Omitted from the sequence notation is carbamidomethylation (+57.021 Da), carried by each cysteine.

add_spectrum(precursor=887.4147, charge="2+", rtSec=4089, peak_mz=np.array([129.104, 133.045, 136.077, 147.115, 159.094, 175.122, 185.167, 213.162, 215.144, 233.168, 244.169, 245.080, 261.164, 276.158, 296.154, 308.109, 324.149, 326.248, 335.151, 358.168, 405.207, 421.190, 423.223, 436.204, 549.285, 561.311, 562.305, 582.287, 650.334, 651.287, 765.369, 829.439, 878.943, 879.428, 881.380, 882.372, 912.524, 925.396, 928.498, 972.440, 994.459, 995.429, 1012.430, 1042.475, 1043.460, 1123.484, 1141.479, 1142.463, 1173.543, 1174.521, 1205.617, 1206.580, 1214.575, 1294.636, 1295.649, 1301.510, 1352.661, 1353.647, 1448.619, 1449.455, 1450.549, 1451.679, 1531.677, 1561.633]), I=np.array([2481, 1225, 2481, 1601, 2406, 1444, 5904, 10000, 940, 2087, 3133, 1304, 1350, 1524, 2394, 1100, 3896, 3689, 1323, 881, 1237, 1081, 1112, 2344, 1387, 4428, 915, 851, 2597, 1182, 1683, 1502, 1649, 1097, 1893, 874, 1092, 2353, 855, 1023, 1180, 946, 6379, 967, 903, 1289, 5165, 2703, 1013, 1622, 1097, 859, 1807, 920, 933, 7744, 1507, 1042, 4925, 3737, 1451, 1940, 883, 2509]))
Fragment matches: [(175.122, "y_1 +R"), (335.151, "y_2 +C"), (436.204, "y_3 +T"), (549.285, "y_4 +L"), (650.334, "y_5 +T"), (765.369, "y_6 +D"), (925.396, "y_7 +C"), (1012.430, "y_8 +S"), (1141.479, "y_9 +E"), (1301.510, "y_10 +C"), (213.162, "b_2 +LV"), (326.248, "b_3 +L"), (1123.484, "y_9-H2O"), (185.167, "a_2"), (215.144, "int. TL"), (233.168, "int. LF-CO"), (261.164, "int. LF"), (308.109, "int. FC"), (133.045, "immonium C(cam)")]
Candidate: LVLFCESCDTLTCR, 0.99
Modified residues: only the fixed ones
Formula: C73H120N20O25S3
Error: +14.2 ppm
Bonds covered: 12 of 13
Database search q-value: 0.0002
From protein: Transcription intermediary factor 1-beta (TRIM28, Q13263)
Order not shown by the fragments: L1-V2

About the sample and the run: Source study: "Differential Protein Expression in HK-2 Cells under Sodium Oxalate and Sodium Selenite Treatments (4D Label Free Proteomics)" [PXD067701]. Sample organism: Homo sapiens. Urea lysis, FASP trypsin digestion; nanoLC (EASY nLC 1200, 30 cm C18, 150 min gradient) on Q Exactive HF-X, data-dependent acquisition, HCD top 60. The sample: strain: HK-2; material: cells. Enzyme used for proteolysis: trypsin. Frag. method: HCD.